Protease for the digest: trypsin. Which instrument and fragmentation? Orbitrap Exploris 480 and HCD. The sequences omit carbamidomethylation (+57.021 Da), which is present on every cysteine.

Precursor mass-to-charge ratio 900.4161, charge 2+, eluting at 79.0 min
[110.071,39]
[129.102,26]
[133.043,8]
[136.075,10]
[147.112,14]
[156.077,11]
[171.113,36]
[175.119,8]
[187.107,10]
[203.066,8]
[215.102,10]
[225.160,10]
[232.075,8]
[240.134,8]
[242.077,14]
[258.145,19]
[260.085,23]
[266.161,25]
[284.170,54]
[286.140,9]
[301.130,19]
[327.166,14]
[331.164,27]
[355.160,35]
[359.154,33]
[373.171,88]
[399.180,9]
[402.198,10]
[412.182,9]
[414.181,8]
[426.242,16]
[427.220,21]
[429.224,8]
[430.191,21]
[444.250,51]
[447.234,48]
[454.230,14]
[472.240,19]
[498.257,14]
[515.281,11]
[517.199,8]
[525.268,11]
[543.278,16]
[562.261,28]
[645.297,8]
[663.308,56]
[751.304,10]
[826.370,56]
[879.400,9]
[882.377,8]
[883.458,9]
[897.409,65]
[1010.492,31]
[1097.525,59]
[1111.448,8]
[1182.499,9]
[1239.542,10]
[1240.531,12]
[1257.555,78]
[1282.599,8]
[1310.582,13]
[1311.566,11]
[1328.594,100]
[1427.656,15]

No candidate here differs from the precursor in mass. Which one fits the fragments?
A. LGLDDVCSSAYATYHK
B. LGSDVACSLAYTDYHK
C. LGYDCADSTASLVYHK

B = LGSDVACSLAYTDYHK. Matches among the b and y ions: 4 for A, 17 for B and 4 for C.

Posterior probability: 99%
Matched peaks: immonium H = 110.071; y(1)-H2O = 129.102; immonium C(cam) = 133.043; immonium Y = 136.075; y(1) = 147.112; b(2) = 171.113; int DV-CO = 187.107; int SD = 203.066; int DV = 215.102; int AC = 232.075; b(3)-H2O = 240.134; int GSD-H2O = 242.077; b(3) = 258.145; int GSD = 260.085; y(2)-H2O = 266.161; y(2) = 284.170; int DVA = 286.140; int YH = 301.130; b(4)-H2O = 355.160; int GSDV = 359.154; b(4) = 373.171; y(3)-H2O = 429.224; y(3) = 447.234; b(5)-H2O = 454.230; b(5) = 472.240; a(6) = 515.281; b(6)-H2O = 525.268; b(6) = 543.278; y(4) = 562.261; y(5)-H2O = 645.297; y(5) = 663.308; y(6) = 826.370; y(7)-H2O = 879.400; y(7) = 897.409; y(8) = 1010.492; y(9) = 1097.525; y(10)-H2O = 1239.542; y(10)-NH3 = 1240.531; y(10) = 1257.555; y(11)-H2O = 1310.582; y(11)-NH3 = 1311.566; y(11) = 1328.594; y(12) = 1427.656